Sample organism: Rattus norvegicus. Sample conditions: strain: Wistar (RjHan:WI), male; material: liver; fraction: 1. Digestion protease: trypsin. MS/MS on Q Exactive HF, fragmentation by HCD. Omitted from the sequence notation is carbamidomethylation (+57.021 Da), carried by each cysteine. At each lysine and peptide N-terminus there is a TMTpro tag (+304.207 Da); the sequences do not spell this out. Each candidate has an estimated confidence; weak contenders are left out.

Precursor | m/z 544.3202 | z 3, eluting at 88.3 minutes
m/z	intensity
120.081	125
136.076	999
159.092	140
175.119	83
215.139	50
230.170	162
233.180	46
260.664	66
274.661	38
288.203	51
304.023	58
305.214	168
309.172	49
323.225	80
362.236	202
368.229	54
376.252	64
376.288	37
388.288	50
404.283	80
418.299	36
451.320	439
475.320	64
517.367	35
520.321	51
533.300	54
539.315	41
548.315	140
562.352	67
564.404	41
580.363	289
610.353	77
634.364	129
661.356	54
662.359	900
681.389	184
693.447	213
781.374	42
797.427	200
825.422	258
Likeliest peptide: GWNYILEK, firm, 99%
Calculated monoisotopic mass: 1629.9376 Da; Mass error: +0.7 ppm; Intensity explained: 71%; Backbone bonds with an ion: 7 of 7; Protein: Nicotinamide phosphoribosyltransferase (Nampt, Q80Z29); Organism: Rattus norvegicus; Precursor neutral mass: 1629.939 Da; Order not fixed by the main ion series: none
Interpreted peaks: 451.320 y1 +K; 580.363 y2 +E; 693.447 y3 +L; 362.236 b1 +G; 548.315 b2 +W; 662.359 b3 +N; 825.422 b4 +Y; 562.352 y2-H2O; 520.321 a2; 634.364 a3; 797.427 a4; 136.076 immonium Y; 159.092 immonium W; 305.214 whole tag